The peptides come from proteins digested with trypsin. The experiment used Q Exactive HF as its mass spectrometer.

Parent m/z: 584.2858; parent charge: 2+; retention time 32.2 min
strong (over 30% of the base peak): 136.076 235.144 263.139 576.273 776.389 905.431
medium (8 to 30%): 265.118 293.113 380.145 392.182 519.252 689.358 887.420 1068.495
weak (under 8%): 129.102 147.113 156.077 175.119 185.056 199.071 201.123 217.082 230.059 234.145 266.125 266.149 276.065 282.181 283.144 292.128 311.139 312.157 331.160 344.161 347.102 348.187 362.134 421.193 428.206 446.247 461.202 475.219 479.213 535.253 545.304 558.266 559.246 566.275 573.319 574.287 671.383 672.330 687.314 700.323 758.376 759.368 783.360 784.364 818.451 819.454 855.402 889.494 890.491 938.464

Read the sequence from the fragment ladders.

Taking the precursor at m/z 584.2858 with its charge of 2+, we get a neutral mass of 1166.557 Da.

Stepping through the y ions from the C-terminus, beginning from water plus a proton (19.018):
y1 147.113: +128.095 = K
y2 234.145: +87.032 = S
y3 348.187: +114.042 = N
y5 519.252: +171.065 = possibly G + N (order not shown)
y6 576.273: +57.021 = G
y7 689.358: +113.085 = L/I
y8 776.389: +87.031 = S
y9 905.431: +129.042 = E
y10 1068.495: +163.064 = Y
Taking the last y ion from MH+ leaves 99.07 = V

b-ion series, N-terminus onward, starting at 1.007 (a proton):
b2 263.139: +262.132 = possibly V + Y (order not shown)
b3 392.182: +129.043 = E
b4 479.213: +87.031 = S

These singly charged ions give only part of the sequence: VYESLG[gap 171.065]NSK. I and L are not distinguished.

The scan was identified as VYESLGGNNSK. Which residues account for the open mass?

171.065 = GN (calculated 171.064)
The peptide's calculated mass is 1166.557 Da.

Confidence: 99%
Ions assigned: 147.113 (y1), 234.145 (y2), 348.187 (y3), 519.252 (y5), 576.273 (y6), 689.358 (y7), 776.389 (y8), 905.431 (y9), 1068.495 (y10), 263.139 (b2), 392.182 (b3), 479.213 (b4), 129.102 (y1-H2O), 331.160 (y3-NH3), 558.266 (y6-H2O), 559.246 (y6-NH3), 672.330 (y7-NH3), 758.376 (y8-H2O), 759.368 (y8-NH3), 887.420 (y9-H2O), 461.202 (b4-H2O), 574.287 (b5-H2O), 235.144 (a2), 199.071 (internal-ES-H2O), 201.123 (internal-SL), 217.082 (internal-ES), 265.118 (internal-YE-CO), 293.113 (internal-YE), 362.134 (internal-YES-H2O), 380.145 (internal-YES), 136.076 (Imm-Y)